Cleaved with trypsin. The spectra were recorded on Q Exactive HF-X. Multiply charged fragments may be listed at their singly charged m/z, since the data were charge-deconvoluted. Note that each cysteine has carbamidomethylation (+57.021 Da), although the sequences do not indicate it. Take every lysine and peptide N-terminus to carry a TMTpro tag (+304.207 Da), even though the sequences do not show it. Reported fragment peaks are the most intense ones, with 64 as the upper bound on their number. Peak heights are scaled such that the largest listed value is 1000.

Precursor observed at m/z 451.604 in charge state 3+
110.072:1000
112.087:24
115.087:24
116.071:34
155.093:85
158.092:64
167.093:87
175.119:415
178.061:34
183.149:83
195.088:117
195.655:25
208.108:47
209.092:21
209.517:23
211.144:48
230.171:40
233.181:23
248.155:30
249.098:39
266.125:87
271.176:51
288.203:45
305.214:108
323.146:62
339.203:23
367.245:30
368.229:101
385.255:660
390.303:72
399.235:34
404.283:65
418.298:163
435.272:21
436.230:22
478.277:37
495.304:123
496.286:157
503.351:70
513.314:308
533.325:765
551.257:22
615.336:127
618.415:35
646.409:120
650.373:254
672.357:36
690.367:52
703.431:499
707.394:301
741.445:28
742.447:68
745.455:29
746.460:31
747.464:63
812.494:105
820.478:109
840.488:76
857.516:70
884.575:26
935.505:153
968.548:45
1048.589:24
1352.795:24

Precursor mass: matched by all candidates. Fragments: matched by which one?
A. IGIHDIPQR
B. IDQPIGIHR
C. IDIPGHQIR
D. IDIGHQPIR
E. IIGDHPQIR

D

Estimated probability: 0.99
Peak labels:
- immonium H, 110.072
- immonium R-NH3, 112.087
- y1-NH3, 158.092
- internal GH-CO, 167.093
- y1, 175.119
- internal PI-CO, 183.149
- internal GH, 195.088
- internal PI, 211.144
- internal HQ, 266.125
- y2-NH3, 271.176
- y2, 288.203
- tag ion, 305.214
- internal GHQ, 323.146
- internal QPI, 339.203
- y3-H2O, 367.245
- y3-NH3, 368.229
- y3, 385.255
- a1, 390.303
- b1, 418.298
- internal IGHQ, 436.230
- y4-H2O, 495.304
- y4-NH3, 496.286
- y4, 513.314
- b2, 533.325
- a3, 618.415
- b3, 646.409
- y5, 650.373
- y6-NH3, 690.367
- b4, 703.431
- y6, 707.394
- a5, 812.494
- y7, 820.478
- b5, 840.488
- y8, 935.505
- b6, 968.548
- p, 1352.795